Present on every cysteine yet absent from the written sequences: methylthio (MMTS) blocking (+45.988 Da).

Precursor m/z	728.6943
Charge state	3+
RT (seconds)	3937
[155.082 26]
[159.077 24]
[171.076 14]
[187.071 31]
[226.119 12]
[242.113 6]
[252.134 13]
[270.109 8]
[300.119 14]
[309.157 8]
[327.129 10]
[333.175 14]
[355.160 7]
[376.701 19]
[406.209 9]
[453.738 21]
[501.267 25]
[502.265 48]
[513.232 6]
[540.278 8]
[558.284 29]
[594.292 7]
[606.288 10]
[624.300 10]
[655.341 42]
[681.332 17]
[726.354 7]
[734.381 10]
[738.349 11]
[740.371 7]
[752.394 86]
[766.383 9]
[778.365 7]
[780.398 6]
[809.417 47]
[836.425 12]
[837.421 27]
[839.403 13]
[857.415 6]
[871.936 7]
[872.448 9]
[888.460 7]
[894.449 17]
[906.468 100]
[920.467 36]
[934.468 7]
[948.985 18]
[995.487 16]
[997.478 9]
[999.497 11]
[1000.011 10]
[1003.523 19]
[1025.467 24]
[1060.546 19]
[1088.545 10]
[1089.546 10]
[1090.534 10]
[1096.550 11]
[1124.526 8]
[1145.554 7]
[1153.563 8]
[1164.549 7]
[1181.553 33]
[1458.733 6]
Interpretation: GETGPAGRP[Oxidation]GEVGPPGPPGPAGEK
Assignment confidence: likely, 70%
Precursor neutral mass: 2183.061 Da
Matched peaks: 155.082 int. GP; 159.077 a2; 171.076 int. P[Oxidation]G; 187.071 b2; 226.119 int. GPA; 252.134 int. GPP; 270.109 b3-H2O; 300.119 int. P[Oxidation]GE; 309.157 int. GPPG; 327.129 b4-H2O; 333.175 y3; 355.160 int. PAGE; 376.701 y8^2; 406.209 int. PGPPG; 453.738 y10^2; 501.267 y5; 502.265 y11^2; 513.232 b6; 540.278 y6-H2O; 558.284 y6; 655.341 y7; 726.354 b8; 734.381 y8-H2O; 752.394 y8; 809.417 y9; 836.425 y18^2; 839.403 b9; 871.936 y19^2; 872.448 y19^2 13C; 888.460 y10-H2O; 906.468 y10; 920.467 y20^2; 948.985 y21^2; 997.478 a11; 999.497 y22^2; 1000.011 y22^2 13C; 1003.523 y11; 1025.467 b11; 1060.546 y12; 1096.550 a12; 1124.526 b12; 1153.563 a13; 1181.553 b13; 1458.733 y16

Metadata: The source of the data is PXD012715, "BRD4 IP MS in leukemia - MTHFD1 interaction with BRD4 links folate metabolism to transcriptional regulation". The sample analysed here came from Homo sapiens. Conditions of this sample: material: nuclear extract of leukemia cells; treatment: IgG control pull-down; extract: BRD4 immunopurification, on-bead digest. Cleavage enzyme: trypsin. Instrument used: Q Exactive. Fragmentation used: HCD.